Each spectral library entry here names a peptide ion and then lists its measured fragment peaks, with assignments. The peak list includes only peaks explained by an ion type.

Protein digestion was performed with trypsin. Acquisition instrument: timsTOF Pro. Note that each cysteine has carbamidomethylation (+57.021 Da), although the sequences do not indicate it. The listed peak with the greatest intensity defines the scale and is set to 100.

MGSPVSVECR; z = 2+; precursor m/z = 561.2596
266.15 4 internal SPV-H2O
284.16 3 internal SPV
335.15 11 y2
373.15 2 b4
458.22 4 y8-H2O^2+
464.19 5 y3
512.27 3 internal PVSVE
563.26 11 y4
633.27 7 y5-NH3
650.29 100 y5
749.36 48 y6
846.41 67 y7
933.44 5 y8
990.46 30 y9
Assignment confidence: 0.99

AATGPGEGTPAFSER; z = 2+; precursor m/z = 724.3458
341.15 15 internal GPGE
565.27 10 y11-H2O^2+
593.78 9 y12-H2O^2+
644.30 11 y13-H2O^2+
644.80 17 y13-NH3^2+
653.31 14 y13^2+
679.82 8 y14-H2O^2+
706.35 61 y6
715.34 8 prec-H2O^2+
715.84 8 prec-NH3^2+
864.42 84 y8
993.46 14 y9
1033.47 7 y10-NH3
1050.49 20 y10
1051.49 24 y10 isotope
1147.54 100 y11
1204.56 54 y12
Assignment confidence: 0.99

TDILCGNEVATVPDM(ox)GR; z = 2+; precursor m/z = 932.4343
330.17 5 b3
415.26 3 a4
443.26 6 b4
494.20 3 y4
527.26 6 y5-CH4SO
574.23 3 y5-NH3
591.26 100 y5
603.28 8 b5
690.32 15 y6
767.86 4 y14^2+
774.34 5 b7
791.37 26 y7
862.41 27 y8
886.36 4 b8-NH3
903.39 6 b8
923.93 2 prec-NH3^2+
961.48 10 y9
984.44 4 b9-H2O
985.42 2 b9-NH3
1002.45 14 b9
1072.50 5 y10-H2O
1090.52 8 y10
1156.52 8 b11-H2O
1197.58 3 y12-CH4SO
1204.57 4 y11
1255.60 9 b12-H2O
1261.58 9 y12
1421.62 9 y13
1863.85 25 prec
Assignment confidence: 0.99

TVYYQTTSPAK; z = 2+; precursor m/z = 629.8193
292.13 6 internal YQ
315.20 24 y3
327.14 3 internal YY
364.19 6 b3
402.23 27 y4
426.20 3 internal VYY
455.19 3 internal YYQ
485.28 2 y5-H2O
503.28 17 y5
529.77 3 y9^2+
586.32 10 y6-H2O
604.33 44 y6
621.32 4 prec-NH3^2+
715.36 34 y7-NH3
732.39 75 y7
877.44 5 y8-H2O
878.43 5 y8-NH3
895.45 67 y8
1040.50 4 y9-H2O
1058.51 100 y9
Assignment confidence: 0.99

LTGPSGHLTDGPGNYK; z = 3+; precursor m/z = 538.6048
424.22 13 y3
551.27 13 y10^2+
578.29 13 y5
635.31 58 y6
671.82 13 y13^2+
733.31 15 y7-NH3
741.85 11 y15-H2O^2+
851.39 31 y8
964.47 52 y9
1158.56 19 y11
1381.64 56 y14-H2O
1399.66 100 y14
Assignment confidence: 0.99